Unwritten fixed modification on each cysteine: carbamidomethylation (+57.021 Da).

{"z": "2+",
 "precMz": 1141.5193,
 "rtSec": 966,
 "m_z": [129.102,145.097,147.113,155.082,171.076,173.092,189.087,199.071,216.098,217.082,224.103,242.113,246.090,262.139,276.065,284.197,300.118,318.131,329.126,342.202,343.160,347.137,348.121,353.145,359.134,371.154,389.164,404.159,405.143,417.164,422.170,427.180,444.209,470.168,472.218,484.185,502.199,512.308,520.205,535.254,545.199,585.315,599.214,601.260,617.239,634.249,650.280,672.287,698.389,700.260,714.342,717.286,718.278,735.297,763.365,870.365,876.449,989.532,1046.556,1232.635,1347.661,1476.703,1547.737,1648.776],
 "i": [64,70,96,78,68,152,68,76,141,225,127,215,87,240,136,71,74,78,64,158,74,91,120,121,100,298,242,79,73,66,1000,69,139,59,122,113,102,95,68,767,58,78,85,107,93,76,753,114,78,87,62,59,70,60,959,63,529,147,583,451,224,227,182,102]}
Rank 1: ATSEMNTAEDWGLILDICDK
Confidence: 99%
Modified residues: only the fixed ones
Theoretical neutral mass: 2281.0242 Da
Intensity explained: 85%
Cleavages seen: 17 of 19
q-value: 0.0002
Precursor neutral mass: 2281.024 Da
Ion assignments: 129.102 y1-18, 145.097 a2, 147.113 y1, 155.082 b2-18, 171.076 int(TS-18), 173.092 b2, 189.087 int(TS), 199.071 int(SE-18), 216.098 int(NT), 217.082 int(SE), 242.113 b3-18, 246.090 int(MN), 262.139 y2, 276.065 int(CD), 284.197 int(GLI), 300.118 int(TSE-18), 318.131 int(TSE), 329.126 int(MNT-18), 342.202 int(ILD), 347.137 int(MNT), 348.121 int(SEM), 359.134 int(DWG), 371.154 b4-18, 389.164 b4, 404.159 y3-18, 405.143 y3-17, 417.164 int(TAED), 422.170 y3, 472.218 int(DWGL), 502.199 b5-18, 520.205 b5, 535.254 y4, 634.249 b6, 650.280 y5, 717.286 b7-18, 735.297 b7, 763.365 y6, 876.449 y7, 989.532 y8, 1046.556 y9, 1232.635 y10, 1347.661 y11, 1476.703 y12, 1547.737 y13, 1648.776 y14

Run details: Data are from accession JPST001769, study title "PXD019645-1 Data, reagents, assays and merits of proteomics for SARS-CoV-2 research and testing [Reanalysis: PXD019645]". The proteins underwent trypsin digestion. What were the spectra measured on? Orbitrap Fusion Lumos.